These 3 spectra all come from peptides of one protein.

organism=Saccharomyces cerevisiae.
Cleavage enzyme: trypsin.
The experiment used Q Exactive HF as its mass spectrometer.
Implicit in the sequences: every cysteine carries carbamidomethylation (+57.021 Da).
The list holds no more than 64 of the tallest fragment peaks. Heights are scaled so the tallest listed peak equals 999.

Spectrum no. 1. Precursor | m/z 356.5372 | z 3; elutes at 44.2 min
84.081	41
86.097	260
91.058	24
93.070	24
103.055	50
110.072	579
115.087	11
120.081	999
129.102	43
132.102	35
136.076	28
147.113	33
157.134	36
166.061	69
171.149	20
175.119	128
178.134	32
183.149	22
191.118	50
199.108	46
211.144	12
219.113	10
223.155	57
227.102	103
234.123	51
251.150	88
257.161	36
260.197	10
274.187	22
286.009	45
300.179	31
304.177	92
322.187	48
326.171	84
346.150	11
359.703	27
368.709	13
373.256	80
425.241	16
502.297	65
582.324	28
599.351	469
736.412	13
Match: FALHPEVVR
Chance of being right: 0.99
Labelled peaks: 86.097: immonium L/I; 110.072: immonium H; 120.081: immonium F; 175.119: y1; 191.118: a2; 199.108: PE-CO internal; 219.113: b2; 223.155: LH-CO internal; 227.102: PE internal; 251.150: LH internal; 257.161: y2-NH3; 274.187: y2; 300.179: y5++; 322.187: ALH internal; 326.171: PEV internal; 359.703: y6-H2O++; 368.709: y6++; 373.256: y3; 425.241: PEVV internal; 502.297: y4; 582.324: y5-NH3; 599.351: y5; 736.412: y6

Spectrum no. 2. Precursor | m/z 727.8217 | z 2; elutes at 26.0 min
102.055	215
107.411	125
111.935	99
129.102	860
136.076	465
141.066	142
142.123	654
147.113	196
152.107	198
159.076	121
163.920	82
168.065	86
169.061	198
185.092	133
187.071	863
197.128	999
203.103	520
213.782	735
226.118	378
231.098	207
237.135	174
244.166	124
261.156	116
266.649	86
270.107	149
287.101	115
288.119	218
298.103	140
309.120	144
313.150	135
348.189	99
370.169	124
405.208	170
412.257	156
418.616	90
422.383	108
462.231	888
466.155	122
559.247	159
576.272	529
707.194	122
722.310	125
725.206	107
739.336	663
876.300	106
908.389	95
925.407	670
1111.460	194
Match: LTEGEGEYNGGSNK
Chance of being right: 0.99
Labelled peaks: 102.055: immonium E; 129.102: y1-H2O; 136.076: immonium Y; 147.113: y1; 159.076: EG-CO internal; 169.061: EG-H2O internal; 187.071: EG internal; 197.128: b2-H2O; 203.103: TE-CO internal; 231.098: TE internal; 261.156: y2; 270.107: TEG-H2O internal; 288.119: TEG internal; 348.189: y3; 370.169: y7++; 405.208: y4; 462.231: y5; 559.247: y6-NH3; 576.272: y6; 722.310: y7-NH3; 739.336: y7; 925.407: y9; 1111.460: y11

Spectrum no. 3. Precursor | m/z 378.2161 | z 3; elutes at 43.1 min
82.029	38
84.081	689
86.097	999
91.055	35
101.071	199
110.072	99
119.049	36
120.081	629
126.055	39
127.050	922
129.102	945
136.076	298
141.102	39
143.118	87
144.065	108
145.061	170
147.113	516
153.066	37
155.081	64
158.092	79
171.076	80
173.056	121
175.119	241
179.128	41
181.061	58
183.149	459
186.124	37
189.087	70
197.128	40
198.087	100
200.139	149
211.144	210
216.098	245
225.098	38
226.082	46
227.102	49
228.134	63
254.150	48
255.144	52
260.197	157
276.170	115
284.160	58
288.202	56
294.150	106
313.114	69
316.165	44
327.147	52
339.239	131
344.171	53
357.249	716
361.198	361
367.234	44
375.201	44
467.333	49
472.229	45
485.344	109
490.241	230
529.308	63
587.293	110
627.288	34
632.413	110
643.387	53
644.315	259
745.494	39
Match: GDTNLFKPIK
Chance of being right: 0.99
Labelled peaks: 84.081: immonium K-NH3; 86.097: immonium L/I; 120.081: immonium F; 129.102: y1-H2O; 145.061: a2; 147.113: y1; 173.056: b2; 179.128: y3++; 260.197: y2; 339.239: y3-H2O; 357.249: y3; 375.201: NLF internal; 467.333: y4-H2O; 485.344: y4; 529.308: y9-H2O++; 632.413: y5; 745.494: y6

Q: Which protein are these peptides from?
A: NADPH dehydrogenase 2 (OYE2, Q03558).

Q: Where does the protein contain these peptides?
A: GDTNLFKPIK (13-22), LTEGEGEYNGGSNK (298-311), FALHPEVVR (327-335).

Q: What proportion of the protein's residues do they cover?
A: The sequence coverage is 33 of 400 residues, equal to 8%.